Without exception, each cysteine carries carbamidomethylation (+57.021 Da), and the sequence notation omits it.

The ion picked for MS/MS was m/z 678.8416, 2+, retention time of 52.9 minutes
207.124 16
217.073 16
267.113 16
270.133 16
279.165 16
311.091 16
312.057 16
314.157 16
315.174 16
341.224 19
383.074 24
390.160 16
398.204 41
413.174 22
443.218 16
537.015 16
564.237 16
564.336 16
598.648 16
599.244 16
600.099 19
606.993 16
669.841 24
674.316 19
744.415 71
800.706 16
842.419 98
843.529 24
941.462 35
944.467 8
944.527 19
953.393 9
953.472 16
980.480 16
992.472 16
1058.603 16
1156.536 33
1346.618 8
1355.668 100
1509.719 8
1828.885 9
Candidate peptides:
  SLNTVT[Phospho]QSLSVK [moderate]
  SLNTVTQS[Phospho]LSVK [very low]
These differ only in where the modification sits.
Precursor neutral mass: 1355.669 Da
Assignments, assuming the first:
y7: 842.419
y8: 941.462
y10: 1156.536
b3: 315.174
y7-H3PO4: 744.415
y9-H3PO4: 944.527
y10-H3PO4: 1058.603
b4-H2O: 398.204
parent-H2O++: 669.841

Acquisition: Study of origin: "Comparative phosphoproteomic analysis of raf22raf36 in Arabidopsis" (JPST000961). Sample from Arabidopsis thaliana. The study examines how the Raf-like kinases Raf36 and Raf22, which act downstream of SnRK2 kinases, shape abscisic acid (ABA) signalling in Arabidopsis. Phosphoproteomes of wild-type and raf22raf36-1 double mutant plants were compared to find proteins phosphorylated downstream of these kinases. The sample was digested using trypsin. The instrument was TripleTOF 5600.